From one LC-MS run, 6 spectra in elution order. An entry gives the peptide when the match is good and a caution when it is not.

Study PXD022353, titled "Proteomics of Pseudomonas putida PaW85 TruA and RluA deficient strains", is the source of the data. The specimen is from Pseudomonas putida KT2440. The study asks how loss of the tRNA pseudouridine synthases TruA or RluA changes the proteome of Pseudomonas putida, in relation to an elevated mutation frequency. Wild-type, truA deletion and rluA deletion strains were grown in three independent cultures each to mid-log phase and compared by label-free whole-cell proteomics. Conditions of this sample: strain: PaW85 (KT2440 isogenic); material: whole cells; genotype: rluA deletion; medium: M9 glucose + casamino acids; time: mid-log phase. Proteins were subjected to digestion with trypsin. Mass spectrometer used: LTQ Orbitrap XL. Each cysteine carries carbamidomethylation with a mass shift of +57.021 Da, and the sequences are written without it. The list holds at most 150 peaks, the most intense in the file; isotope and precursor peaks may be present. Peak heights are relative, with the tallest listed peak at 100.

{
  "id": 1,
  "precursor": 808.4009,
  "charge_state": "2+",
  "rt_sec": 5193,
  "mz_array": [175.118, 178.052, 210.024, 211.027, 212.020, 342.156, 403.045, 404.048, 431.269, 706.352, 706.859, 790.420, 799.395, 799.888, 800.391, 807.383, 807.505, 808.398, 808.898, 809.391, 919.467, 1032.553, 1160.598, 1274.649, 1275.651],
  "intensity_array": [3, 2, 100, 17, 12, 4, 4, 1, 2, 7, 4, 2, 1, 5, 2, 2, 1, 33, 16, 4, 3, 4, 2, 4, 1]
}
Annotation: 808.398: precursor^2, 808.898: precursor^2 M+1, 706.352: y11^2, 799.888: precursor-NH3^2, 706.859: y11^2 M+1, 1032.553: y8, 342.156: b3, 1274.649: y10, 175.118: y1, 919.467: y7, 431.269: y3, 1160.598: y9, 800.391: precursor-NH3^2 M+1, 790.420: y6, 1275.651: y10 M+1, 799.395: precursor-H2O^2
Leading candidate: FGHNQLELMDQKR, high
Protein: Gamma-glutamylputrescine oxidase (puuB, Q88K44) | Position in protein: 149-161 | Species: Pseudomonas putida

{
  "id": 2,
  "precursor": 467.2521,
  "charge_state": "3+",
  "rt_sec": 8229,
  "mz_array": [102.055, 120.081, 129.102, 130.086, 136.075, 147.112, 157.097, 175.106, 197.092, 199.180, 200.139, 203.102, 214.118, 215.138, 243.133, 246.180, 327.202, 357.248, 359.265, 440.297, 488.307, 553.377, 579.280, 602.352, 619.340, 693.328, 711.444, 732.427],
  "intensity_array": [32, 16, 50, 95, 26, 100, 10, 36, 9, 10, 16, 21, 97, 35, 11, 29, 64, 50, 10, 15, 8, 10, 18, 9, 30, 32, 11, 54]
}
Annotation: 147.112: y1, 214.118: b2, 130.086: y1-NH3, 327.202: b3, 129.102: y1-H2O, 215.138: int EL-CO, 102.055: immonium E, 246.180: y2, 243.133: int EL, 359.265: y3, 197.092: b2-NH3, 602.352: y5, 488.307: y4
Leading candidate: VNLLDENNELVK, high
Protein: 2,3,4,5-tetrahydropyridine-2,6-dicarboxylate N-succinyltransferase (dapD, Q88MP1) | Position in protein: 290-301 | Species: Pseudomonas putida

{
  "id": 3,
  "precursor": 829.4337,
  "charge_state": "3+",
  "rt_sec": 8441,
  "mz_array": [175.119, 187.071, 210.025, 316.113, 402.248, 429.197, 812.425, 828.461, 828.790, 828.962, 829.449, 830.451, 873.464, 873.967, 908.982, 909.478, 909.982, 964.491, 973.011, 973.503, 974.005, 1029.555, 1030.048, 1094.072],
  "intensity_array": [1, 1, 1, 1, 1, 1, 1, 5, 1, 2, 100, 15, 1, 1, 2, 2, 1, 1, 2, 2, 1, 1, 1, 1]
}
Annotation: 908.982: y17^2, 973.011: y18^2, 909.478: y17^2 M+1, 873.464: y16^2, 1029.555: y19^2, 429.197: b4, 1030.048: y19^2 M+1, 873.967: y16^2 M+1, 964.491: y18-NH3^2, 909.982: y17^2 M+2, 316.113: int GEE, 187.071: int GE, 1094.072: y20^2
Leading candidate: LGEELQATTQAGERPILTCSALK, low

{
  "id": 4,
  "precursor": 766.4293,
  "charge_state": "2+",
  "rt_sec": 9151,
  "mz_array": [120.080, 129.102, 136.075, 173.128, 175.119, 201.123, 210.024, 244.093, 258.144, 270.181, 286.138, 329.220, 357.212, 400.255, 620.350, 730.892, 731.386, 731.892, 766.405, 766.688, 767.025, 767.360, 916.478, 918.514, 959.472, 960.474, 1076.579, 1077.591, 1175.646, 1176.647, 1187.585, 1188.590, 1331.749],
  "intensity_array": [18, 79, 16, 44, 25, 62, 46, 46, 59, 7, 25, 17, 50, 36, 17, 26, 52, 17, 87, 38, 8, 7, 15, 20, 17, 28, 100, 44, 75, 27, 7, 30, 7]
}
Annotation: 1076.579: y11, 1175.646: y12, 201.123: b2, 258.144: b3, 357.212: b4, 1077.591: y11 M+1, 173.128: a2, 1176.647: y12 M+1, 175.119: y1, 918.514: y9, 120.080: immonium F, 329.220: a4, 620.350: y6, 270.181: int IGV, 1331.749: y14
Leading candidate: TVGVVGTGQIGVAFAR, fairly high
Protein: D-lactate dehydrogenase (ldhA, Q88MC4) | Position in protein: 159-174 | Species: Pseudomonas putida

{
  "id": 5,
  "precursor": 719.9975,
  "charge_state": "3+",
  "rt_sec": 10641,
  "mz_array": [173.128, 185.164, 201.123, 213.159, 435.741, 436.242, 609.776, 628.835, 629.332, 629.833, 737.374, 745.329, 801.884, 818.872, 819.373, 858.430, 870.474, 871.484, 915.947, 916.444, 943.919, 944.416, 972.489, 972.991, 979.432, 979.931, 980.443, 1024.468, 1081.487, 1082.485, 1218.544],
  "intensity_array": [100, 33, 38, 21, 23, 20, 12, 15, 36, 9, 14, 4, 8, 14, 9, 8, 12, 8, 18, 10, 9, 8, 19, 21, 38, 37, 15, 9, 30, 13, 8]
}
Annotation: 173.128: a2, 979.432: y18^2, 201.123: b2, 979.931: y18^2 M+1, 1081.487: y10, 818.872: y15^2, 1082.485: y10 M+1, 609.776: y11^2, 1024.468: y9, 943.919: y17^2, 819.373: y15^2 M+1, 944.416: y17^2 M+1, 1218.544: y11, 745.329: y14^2
Leading candidate: SIASYFAAEHGPSVCGMAFR, fairly high
Protein: 4-hydroxyphenylpyruvate dioxygenase (hpd, Q88HC7) | Position in protein: 65-84 | Species: Pseudomonas putida

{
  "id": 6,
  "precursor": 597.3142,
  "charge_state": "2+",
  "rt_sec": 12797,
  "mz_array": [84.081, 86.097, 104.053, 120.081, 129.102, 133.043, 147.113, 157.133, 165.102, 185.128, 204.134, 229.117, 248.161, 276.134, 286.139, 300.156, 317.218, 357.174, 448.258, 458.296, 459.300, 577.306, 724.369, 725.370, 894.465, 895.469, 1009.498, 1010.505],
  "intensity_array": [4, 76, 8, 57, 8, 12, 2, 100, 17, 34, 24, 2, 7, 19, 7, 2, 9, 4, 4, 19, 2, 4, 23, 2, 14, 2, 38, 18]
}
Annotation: 157.133: a2, 86.097: immonium L/I, 120.081: immonium F, 1009.498: y9, 185.128: b2, 204.134: y2, 724.369: y6, 1010.505: y9 M+1, 317.218: y3, 104.053: immonium M, 129.102: y1-H2O, 286.139: int LDG, 448.258: y4, 357.174: b4, 84.081: immonium K-NH3, 577.306: y5, 725.370: y6 M+1, 147.113: y1, 229.117: int LD, 300.156: b3
Leading candidate: ALDGLFEMIGK, high
Protein: DUF4197 domain-containing protein (PP_1518, Q88MQ2) | Position in protein: 194-204 | Species: Pseudomonas putida